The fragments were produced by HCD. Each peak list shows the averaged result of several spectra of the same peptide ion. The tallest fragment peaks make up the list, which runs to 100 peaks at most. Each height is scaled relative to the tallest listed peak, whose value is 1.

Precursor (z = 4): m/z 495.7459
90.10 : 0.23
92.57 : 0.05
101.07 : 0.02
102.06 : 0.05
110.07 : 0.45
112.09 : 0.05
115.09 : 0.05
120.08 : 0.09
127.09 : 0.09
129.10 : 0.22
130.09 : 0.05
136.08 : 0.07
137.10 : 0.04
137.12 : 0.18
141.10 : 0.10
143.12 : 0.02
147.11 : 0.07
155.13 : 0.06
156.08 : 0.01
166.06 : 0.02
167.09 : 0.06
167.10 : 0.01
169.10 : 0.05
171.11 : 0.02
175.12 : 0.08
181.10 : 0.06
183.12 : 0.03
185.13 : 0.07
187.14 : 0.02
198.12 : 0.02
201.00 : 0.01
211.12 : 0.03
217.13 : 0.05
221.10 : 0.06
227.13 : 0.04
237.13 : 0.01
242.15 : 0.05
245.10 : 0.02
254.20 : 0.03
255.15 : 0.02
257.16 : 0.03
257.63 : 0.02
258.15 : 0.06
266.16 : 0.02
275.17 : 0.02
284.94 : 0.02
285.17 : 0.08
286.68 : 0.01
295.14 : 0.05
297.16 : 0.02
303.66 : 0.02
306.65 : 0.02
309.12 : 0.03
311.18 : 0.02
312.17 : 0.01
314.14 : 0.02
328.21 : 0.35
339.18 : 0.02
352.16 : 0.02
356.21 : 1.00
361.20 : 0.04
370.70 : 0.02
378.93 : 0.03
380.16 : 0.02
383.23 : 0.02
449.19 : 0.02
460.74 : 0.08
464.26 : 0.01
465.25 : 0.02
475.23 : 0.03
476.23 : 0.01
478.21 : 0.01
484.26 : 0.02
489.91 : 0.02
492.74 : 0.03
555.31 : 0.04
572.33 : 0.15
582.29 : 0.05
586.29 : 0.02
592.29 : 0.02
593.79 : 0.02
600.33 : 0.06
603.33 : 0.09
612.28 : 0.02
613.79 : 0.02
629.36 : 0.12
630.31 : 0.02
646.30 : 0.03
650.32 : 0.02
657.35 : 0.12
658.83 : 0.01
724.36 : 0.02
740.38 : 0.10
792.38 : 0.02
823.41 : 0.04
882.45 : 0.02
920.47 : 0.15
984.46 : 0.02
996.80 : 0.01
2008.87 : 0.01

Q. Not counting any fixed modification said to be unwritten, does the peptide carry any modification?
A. Reportable modification: yes; oxidation on M13.

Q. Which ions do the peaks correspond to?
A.
imm(Q) 101.07
imm(H) 110.07
imm(R-NH3) 112.09
imm(F) 120.08
y1-H2O 129.10
y1-NH3 130.09
int(AP-CO) 141.10
y1 147.11
int(AP) 169.10
b2-NH3 211.12
b5++ 227.13
int(PM[Oxidation]) 245.10
y2-H2O 257.16
y2-NH3 258.15
y2 275.17
b3 285.17
int(AGAP) 297.16
a4 328.21
b4-NH3 339.18
b4 356.21
y6++ 370.70
y8-CH4SO++ 460.74
y8++ 492.74
a6 572.33
y5-NH3 586.29
b6 600.33
y5 603.33
b13-NH3++ 612.28
y11++ 613.79
a7 629.36
b7 657.35
y6 740.38
y7-CH4SO 823.41
b10 882.45
y8-CH4SO 920.47
y8 984.46

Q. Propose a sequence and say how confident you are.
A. RAGAPFGPGANPM[Oxidation]HGRDQK - 99%

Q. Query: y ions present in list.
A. y1, y2, y5, y6, y8 and y11.

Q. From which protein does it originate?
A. Formate acetyltransferase 1 (pflB, P09373), residues 625 to 643.

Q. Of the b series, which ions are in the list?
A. b3, b4, b5, b6, b7 and b10.

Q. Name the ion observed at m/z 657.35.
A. m/z 657.35 is due to b7, that is, the first 7 residues (RAGAPFG), charge 1+.